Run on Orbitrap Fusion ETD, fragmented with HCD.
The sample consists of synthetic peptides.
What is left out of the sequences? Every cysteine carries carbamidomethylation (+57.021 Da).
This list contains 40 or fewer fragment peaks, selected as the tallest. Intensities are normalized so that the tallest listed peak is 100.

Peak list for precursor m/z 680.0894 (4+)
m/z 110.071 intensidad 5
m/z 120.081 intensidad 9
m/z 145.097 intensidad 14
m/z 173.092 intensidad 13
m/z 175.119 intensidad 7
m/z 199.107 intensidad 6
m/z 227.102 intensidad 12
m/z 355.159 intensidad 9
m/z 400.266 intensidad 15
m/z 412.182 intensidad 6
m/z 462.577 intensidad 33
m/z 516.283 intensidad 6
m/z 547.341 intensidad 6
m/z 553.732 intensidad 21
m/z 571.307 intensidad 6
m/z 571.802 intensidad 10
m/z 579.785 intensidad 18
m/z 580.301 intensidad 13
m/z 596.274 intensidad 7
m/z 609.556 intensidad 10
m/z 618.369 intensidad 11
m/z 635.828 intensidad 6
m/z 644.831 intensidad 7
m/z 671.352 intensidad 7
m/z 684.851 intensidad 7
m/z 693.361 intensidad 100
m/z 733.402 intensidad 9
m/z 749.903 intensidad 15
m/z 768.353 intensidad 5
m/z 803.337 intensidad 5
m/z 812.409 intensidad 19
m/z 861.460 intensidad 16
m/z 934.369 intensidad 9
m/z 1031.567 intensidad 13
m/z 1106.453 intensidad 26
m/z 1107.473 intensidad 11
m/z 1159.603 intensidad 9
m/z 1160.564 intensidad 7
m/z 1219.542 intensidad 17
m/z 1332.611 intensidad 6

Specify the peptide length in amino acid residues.
It has 24 residues.

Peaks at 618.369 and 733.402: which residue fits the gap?
Spacing 115.033 -> aspartate (D), residue mass 115.027.

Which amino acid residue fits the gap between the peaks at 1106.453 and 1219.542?
Peak-to-peak difference 113.089; matches leucine or isoleucine (L/I), residue mass 113.084.

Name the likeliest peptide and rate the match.
TAMSSHFTQDLLPEQGIQDAFPKR
Assignment confidence: 0.99

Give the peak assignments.
- immonium H, 110.071
- immonium F, 120.081
- a2+, 145.097
- b2+, 173.092
- y1+, 175.119
- int PE-CO, 199.107
- int PE, 227.102
- int PEQ, 355.159
- y3+, 400.266
- int PEQG, 412.182
- y12+++, 462.577
- y9++, 516.283
- y4+, 547.341
- b10++, 553.732
- y10-H2O++, 571.307
- y10-NH3++, 571.802
- y5+, 618.369
- y11-H2O++, 635.828
- y11++, 644.831
- y12-NH3++, 684.851
- y12++, 693.361
- y6+, 733.402
- y13++, 749.903
- y7+, 861.460
- y9+, 1031.567
- b10+, 1106.453
- b10+ M+1, 1107.473
- y10+, 1159.603
- b11+, 1219.542
- b12+, 1332.611

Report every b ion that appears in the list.
b2, b10, b11 and b12.

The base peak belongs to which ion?
For m/z 693.361, the assignment is y12++: the last 12 residues (PEQGIQDAFPKR), charge 2+.